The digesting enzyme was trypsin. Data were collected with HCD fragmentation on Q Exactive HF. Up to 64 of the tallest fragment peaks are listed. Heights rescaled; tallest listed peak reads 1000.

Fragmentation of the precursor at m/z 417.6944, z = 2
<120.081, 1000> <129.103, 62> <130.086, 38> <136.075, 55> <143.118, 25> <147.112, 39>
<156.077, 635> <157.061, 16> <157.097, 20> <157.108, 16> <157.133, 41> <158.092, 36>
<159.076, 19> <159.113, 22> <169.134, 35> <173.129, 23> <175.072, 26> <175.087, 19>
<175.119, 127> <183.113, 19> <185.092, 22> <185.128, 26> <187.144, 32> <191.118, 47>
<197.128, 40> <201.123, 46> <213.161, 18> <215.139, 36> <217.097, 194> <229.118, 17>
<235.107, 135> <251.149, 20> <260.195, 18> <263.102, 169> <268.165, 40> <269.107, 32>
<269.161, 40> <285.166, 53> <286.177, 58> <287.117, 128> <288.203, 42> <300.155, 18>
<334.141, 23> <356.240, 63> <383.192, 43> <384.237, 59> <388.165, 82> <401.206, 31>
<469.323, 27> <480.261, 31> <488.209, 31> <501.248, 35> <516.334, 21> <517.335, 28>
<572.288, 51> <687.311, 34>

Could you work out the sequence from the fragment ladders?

The 2+ precursor at m/z 417.6944 corresponds to a neutral mass of 833.374 Da.

We read the y series from the C-terminus, starting from water plus a proton (19.018):
y1 156.077: +137.059 = H
y2 287.117: +131.040 = M
y3 388.165: +101.048 = T
y4 501.248: +113.083 = L/I
y5 572.288: +71.040 = A
y6 687.311: +115.023 = D
From: last y ion; to: whole peptide (MH+); difference: 147.07 = F

Beginning at a proton (1.007), read the b ions from the N-terminus:
b2 263.102: +262.095 = maybe D + F, or M + M; order not shown
b3 334.141: +71.039 = A

For the matched peptide, FDALTMH, the calculated mass is 833.374 Da. These steps cannot tell L from I.

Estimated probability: 0.99
Fragment matches: imm F (120.081), y1+ (156.077), AL-CO internal (157.133), AL internal (185.128), LT-CO internal (187.144), LT-H2O internal (197.128), LT internal (215.139), a2+ (235.107), b2+ (263.102), ALT-H2O internal (268.165), y2-H2O+ (269.107), ALT internal (286.177), y2+ (287.117), DAL internal (300.155), b3+ (334.141), y3+ (388.165), DALT internal (401.206), y4+ (501.248), y5+ (572.288), y6+ (687.311)